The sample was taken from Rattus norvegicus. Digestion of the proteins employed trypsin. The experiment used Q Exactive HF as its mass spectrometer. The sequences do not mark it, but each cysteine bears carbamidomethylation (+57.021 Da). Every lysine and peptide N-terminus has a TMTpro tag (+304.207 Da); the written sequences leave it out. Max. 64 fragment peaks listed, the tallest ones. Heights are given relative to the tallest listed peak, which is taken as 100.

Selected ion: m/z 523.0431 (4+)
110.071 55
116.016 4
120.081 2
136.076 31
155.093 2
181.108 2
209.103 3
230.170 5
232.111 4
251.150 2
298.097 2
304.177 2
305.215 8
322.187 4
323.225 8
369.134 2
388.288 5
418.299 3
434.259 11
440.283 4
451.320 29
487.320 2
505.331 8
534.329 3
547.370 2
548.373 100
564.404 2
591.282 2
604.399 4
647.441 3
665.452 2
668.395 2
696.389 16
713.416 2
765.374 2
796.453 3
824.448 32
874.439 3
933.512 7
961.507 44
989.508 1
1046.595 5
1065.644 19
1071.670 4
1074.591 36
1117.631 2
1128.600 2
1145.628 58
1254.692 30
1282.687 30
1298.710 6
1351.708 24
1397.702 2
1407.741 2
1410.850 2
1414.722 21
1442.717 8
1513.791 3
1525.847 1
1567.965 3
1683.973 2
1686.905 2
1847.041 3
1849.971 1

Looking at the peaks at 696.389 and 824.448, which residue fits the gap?
The peaks are 128.059 apart, matching glutamine (Q) with residue mass 128.059.

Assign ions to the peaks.
451.320 y1 | 548.373 y2 | 647.441 y3 | 434.259 b1 | 696.389 b3 | 824.448 b4 | 961.507 b5 | 1074.591 b6 | 1145.628 b7 | 1282.687 b8 | 1442.717 b9 | 1128.600 b7-NH3 | 505.331 a2 | 668.395 a3 | 796.453 a4 | 933.512 a5 | 1046.595 a6 | 1117.631 a7 | 1254.692 a8 | 1414.722 a9 | 181.108 int. AH-CO | 209.103 int. AH | 251.150 int. HL | 298.097 int. HC | 322.187 int. HLA | 369.134 int. AHC | 110.071 immonium H | 136.076 immonium Y | 305.215 whole tag

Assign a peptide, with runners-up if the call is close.
EVYQHLAHCVPK (firm)

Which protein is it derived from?
E3 ubiquitin-protein ligase (Ubr2, D5MTH0), residues 37 to 48; the same sequence is also encoded elsewhere (other genes: 1).

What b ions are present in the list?
b1, b3, b4, b5, b6, b7, b8 and b9.

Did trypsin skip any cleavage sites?
No missed sites.